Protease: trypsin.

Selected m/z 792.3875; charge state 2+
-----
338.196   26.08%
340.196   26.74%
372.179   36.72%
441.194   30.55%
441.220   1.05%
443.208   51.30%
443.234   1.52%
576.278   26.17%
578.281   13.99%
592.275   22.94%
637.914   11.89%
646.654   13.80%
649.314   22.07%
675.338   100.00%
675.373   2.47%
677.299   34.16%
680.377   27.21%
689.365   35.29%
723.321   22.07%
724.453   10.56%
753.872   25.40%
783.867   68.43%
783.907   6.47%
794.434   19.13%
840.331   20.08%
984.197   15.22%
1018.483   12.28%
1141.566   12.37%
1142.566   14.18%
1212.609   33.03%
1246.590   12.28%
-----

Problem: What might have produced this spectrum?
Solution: SFHAYANNLLDYR
Match confidence: 99%
Alternatives: none in contention

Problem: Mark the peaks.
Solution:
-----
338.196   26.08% ?
340.196   26.74% ?
372.179   36.72% ?
441.194   30.55% ?
441.220   1.05% ?
443.208   51.30% b4
443.234   1.52% ?
576.278   26.17% ?
578.281   13.99% ?
592.275   22.94% ?
637.914   11.89% ?
646.654   13.80% ?
649.314   22.07% a6
675.338   100.00% y11 2+
675.373   2.47% ?
677.299   34.16% b6
680.377   27.21% ?
689.365   35.29% ?
723.321   22.07% ?
724.453   10.56% ?
753.872   25.40% ?
783.867   68.43% parent-NH3 2+
783.907   6.47% ?
794.434   19.13% ?
840.331   20.08% ?
984.197   15.22% ?
1018.483   12.28% b9
1141.566   12.37% y9
1142.566   14.18% y9 isotope
1212.609   33.03% y10
1246.590   12.28% b11
-----

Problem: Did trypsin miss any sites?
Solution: It has none.

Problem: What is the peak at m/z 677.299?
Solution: You are looking at b6 at m/z 677.299, which corresponds to the first 6 residues (SFHAYA), charge 1+.